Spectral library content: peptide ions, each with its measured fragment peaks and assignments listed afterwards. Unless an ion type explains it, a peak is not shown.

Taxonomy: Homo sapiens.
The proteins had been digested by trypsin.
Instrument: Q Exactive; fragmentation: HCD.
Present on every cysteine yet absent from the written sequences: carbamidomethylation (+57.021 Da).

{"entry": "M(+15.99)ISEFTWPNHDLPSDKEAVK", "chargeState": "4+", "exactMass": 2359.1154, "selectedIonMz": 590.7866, "mz": [102.055, 110.071, 120.081, 129.102, 130.086, 147.112, 159.091, 233.131, 261.126, 348.160, 437.237, 464.186, 483.914, 577.271, 619.824, 716.858, 725.369, 818.404, 868.929, 869.423, 873.468, 942.460, 986.543], "intensity": [23, 37, 74, 97, 23, 32, 83, 100, 20, 9, 14, 13, 15, 16, 12, 18, 62, 19, 11, 13, 25, 12, 11], "ann": ["imm E", "imm H", "imm F", "y(1)-H2O", "y(1)-NH3", "y(1)", "imm W", "a(2)", "b(2)", "b(3)", "y(8)++", "int PNHD", "y(13)+++", "int PNHDL", "y(11)++", "y(13)-NH3++", "y(13)++", "y(14)++", "y(15)++", "y(15)++ isotope", "y(8)", "y(16)++", "y(9)"]}
Probability correct: 99%

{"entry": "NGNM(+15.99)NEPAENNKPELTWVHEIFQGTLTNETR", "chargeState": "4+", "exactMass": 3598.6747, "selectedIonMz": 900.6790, "mz": [101.071, 110.071, 120.081, 172.072, 175.118, 215.139, 269.087, 276.166, 286.113, 416.123, 433.148, 519.248, 620.296, 654.315, 659.205, 676.230, 733.381, 773.383, 834.421, 891.448, 975.493, 1019.506, 1056.507, 1105.528, 1136.070, 1166.580, 1279.665, 1408.685], "intensity": [16, 27, 39, 21, 31, 16, 16, 20, 17, 13, 17, 13, 30, 21, 21, 20, 19, 28, 19, 74, 100, 40, 22, 15, 64, 61, 31, 13], "ann": ["imm Q", "imm H", "imm F", "b(2)", "y(1)", "int LT", "b(3)-NH3", "y(2)", "b(3)", "b(4)-NH3", "b(4)", "y(4)", "y(5)", "int PAENNK", "b(6)-NH3", "b(6)", "y(6)", "y(13)++", "y(7)", "y(8)", "y(25)+++", "y(9)", "y(27)+++", "y(28)+++", "y(19)++", "y(10)", "y(11)", "y(12)"]}
Probability correct: 99%

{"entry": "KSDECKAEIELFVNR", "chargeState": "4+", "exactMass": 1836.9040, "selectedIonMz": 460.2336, "mz": [102.055, 120.081, 158.092, 175.119, 194.618, 199.107, 201.086, 215.138, 219.150, 233.165, 243.133, 247.143, 261.159, 268.152, 272.135, 289.161, 371.203, 388.229, 465.702, 474.706, 517.251, 531.249, 535.297, 586.762, 595.773, 620.231, 648.380, 652.309, 930.389], "intensity": [18, 100, 5, 29, 4, 4, 5, 20, 6, 8, 13, 3, 4, 4, 9, 23, 3, 49, 4, 7, 11, 9, 40, 3, 7, 3, 10, 4, 3], "ann": ["imm E", "imm F", "y(1)-NH3", "y(1)", "y(3)++", "b(2)-NH3", "int AE", "int EI-CO", "int FV-CO", "int LF-CO", "int EI", "int FV", "int LF", "y(4)++", "y(2)-NH3", "y(2)", "y(3)-NH3", "y(3)", "b(8)-H2O++", "b(8)++", "b(13)+++", "b(9)++", "y(4)", "b(10)-H2O++", "b(10)++", "b(5)", "y(5)", "b(11)++", "b(8)-H2O"]}
Probability correct: 99%